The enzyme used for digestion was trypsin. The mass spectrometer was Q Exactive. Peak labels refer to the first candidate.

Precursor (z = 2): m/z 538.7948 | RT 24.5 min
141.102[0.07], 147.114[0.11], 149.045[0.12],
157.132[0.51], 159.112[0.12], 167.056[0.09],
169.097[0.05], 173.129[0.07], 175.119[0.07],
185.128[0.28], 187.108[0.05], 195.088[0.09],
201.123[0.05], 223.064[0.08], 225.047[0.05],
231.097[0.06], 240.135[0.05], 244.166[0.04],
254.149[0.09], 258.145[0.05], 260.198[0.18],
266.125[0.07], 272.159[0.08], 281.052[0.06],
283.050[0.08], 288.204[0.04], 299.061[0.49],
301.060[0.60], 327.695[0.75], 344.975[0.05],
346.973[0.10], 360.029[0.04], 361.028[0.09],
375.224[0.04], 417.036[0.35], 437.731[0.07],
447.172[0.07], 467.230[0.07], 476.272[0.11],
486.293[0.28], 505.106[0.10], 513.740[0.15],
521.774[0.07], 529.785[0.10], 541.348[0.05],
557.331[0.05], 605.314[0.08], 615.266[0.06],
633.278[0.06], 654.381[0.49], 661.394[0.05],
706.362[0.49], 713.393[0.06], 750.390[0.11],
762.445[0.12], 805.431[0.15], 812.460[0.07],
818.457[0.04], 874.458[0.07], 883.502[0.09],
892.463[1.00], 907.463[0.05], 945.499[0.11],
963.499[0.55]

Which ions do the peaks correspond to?
892.463 = y8, 963.499 = y9, 157.132 = a2, 706.362 = y6, 185.128 = b2, 260.198 = y2, 805.431 = y7, 159.112 = internal-SV-CO, 147.114 = y1, 476.272 = y4, 529.785 = precursor-H2O++, 254.149 = b3-H2O, 272.159 = b3, 605.314 = y5, 173.129 = internal-VT-CO, 874.458 = y8-H2O, 437.731 = y8-H2O++, 447.172 = internal-TETD, 231.097 = internal-TE, 258.145 = internal-ASV, 169.097 = internal-SV-H2O, 240.135 = internal-ASV-H2O, 187.108 = internal-SV, 201.123 = internal-VT, 375.224 = y3, 244.166 = a3

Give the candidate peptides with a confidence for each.
IASVTETDLK - very high

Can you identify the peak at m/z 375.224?
m/z: 375.224 | Ion: y3 | Description: the last 3 residues (DLK), charge 1+

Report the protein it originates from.
Kinetochore protein NUF2 homolog (NUF2, Q8RXJ0), residues 23 to 32 (other genes whose proteins hold it: 2).

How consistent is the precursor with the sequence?
We calculate m/z 538.7953, so the error is -1.0 ppm.

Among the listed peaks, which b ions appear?
b2 and b3.